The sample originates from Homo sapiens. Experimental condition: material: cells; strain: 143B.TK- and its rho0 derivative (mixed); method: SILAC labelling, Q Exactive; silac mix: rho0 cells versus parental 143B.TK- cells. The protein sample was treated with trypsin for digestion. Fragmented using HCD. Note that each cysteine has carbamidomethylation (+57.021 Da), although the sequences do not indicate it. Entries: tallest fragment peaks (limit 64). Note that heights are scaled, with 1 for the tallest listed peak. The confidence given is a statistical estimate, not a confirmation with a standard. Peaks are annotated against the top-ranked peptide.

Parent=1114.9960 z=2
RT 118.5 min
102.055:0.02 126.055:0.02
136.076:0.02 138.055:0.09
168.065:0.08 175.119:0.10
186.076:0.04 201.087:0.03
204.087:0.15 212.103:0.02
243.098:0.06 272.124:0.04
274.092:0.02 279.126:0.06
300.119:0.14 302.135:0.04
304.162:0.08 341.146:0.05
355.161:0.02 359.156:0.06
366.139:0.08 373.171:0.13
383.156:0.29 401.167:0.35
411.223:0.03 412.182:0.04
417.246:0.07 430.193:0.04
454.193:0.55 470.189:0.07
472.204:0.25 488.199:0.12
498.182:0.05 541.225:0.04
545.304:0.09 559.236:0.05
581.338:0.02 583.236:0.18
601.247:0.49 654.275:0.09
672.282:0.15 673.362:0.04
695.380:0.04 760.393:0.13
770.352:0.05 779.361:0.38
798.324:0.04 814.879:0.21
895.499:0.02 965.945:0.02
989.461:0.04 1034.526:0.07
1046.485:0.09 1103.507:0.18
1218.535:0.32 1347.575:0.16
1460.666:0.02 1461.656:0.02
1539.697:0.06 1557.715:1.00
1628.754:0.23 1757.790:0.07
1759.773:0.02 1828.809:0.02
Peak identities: 102.055: imm E | 175.119: y1 | 304.162: y2 | 417.246: y3 | 545.304: y5 | 673.362: y7 | 760.393: y8 | 770.352: y17-NH3^2+ | 989.461: y11 | 1046.485: y12 | 1103.507: y13 | 1539.697: y17-NH3
Suggested sequence: [Carbamyl]-AEGTAEAPLENGGGGDSGAGALER
Certainty: high, 90%
Mods: carbamylation on the N-terminus | Molecular formula: C88H141N29O39 | Monoisotopic mass: 2227.9941 Da | Matched intensity: 13% | Cleavages seen: 9 of 23 | Residues whose order the peaks leave open: A1-N11, G14-D16, G18-A19, G20-A21